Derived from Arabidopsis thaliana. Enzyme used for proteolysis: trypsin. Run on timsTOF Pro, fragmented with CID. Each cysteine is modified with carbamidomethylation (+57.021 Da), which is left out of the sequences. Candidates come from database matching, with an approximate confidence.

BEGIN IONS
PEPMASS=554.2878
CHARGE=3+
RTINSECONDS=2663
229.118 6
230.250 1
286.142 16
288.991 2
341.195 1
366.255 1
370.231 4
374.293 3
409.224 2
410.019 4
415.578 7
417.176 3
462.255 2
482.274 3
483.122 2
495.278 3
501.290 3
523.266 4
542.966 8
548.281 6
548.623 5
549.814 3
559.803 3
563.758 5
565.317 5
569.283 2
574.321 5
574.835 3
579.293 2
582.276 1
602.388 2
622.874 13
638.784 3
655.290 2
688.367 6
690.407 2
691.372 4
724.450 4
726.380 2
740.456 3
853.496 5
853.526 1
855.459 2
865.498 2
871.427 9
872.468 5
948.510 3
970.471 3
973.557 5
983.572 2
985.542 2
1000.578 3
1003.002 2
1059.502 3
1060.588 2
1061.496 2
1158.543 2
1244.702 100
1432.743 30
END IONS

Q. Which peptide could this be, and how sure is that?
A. DLGMPFFNHEVVKK - secure, 99%

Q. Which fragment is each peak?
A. {"1244.702": "y(10)+", "1432.743": "y(12)+", "286.142": "b(3)+", "688.367": "y(11)++", "229.118": "b(2)+", "548.281": "prec-H2O+++", "853.496": "y(7)+", "548.623": "prec-NH3+++", "574.321": "y(9)++", "565.317": "y(9)-H2O++", "370.231": "y(6)++", "1000.578": "y(8)+", "417.176": "b(4)+", "602.388": "y(5)+"}

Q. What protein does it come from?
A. MA3 DOMAIN-CONTAINING TRANSLATION REGULATORY FACTOR 4 (MRF4, Q9STL9), residues 541 to 554; the same sequence is also encoded elsewhere (other genes: 4).

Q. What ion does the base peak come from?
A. The ion observed at m/z 1244.702 is y(10)+. It represents the last 10 residues (PFFNHEVVKK), charge 1+.